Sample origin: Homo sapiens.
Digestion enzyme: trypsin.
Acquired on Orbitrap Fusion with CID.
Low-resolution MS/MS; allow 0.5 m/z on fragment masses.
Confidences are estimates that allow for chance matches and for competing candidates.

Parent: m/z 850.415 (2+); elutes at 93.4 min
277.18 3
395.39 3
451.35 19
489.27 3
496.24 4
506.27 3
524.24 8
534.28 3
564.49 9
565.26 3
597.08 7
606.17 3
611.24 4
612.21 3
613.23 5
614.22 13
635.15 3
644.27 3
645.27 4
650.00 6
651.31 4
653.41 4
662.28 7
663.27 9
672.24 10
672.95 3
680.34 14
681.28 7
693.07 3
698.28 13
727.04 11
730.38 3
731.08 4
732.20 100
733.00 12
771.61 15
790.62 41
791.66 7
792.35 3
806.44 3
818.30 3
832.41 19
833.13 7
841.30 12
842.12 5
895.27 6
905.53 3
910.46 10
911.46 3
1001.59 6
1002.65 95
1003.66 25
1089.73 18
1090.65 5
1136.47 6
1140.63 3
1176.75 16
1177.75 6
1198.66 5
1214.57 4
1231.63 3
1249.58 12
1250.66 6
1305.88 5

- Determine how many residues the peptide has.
  12 residues.

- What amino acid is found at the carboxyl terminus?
  The residue is lysine (K).

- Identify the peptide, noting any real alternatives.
  SC(+57.02)FESSPDPELK(+304.21), probability 0.99

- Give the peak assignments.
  {"y1": 451.35, "a4": 496.24, "b4-H2O": 506.27, "b4": 524.24, "y2": 564.49, "b5": 611.24, "y9^2": 653.41, "b6-H2O": 680.34, "b6-H2O iso1": 681.28, "b6": 698.28, "y10^2": 727.04, "y4": 790.62, "y4 iso1": 791.66, "prec-H2O^2": 841.30, "y5": 905.53, "b8": 910.46, "b8 iso1": 911.46, "y6": 1002.65, "y6 iso1": 1003.66, "y7": 1089.73, "y7 iso1": 1090.65, "b10": 1136.47, "y8": 1176.75, "y8 iso1": 1177.75, "b11-H2O": 1231.63, "b11": 1249.58, "b11 iso1": 1250.66, "y9": 1305.88}

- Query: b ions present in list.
  b4, b5, b6, b8, b10 and b11.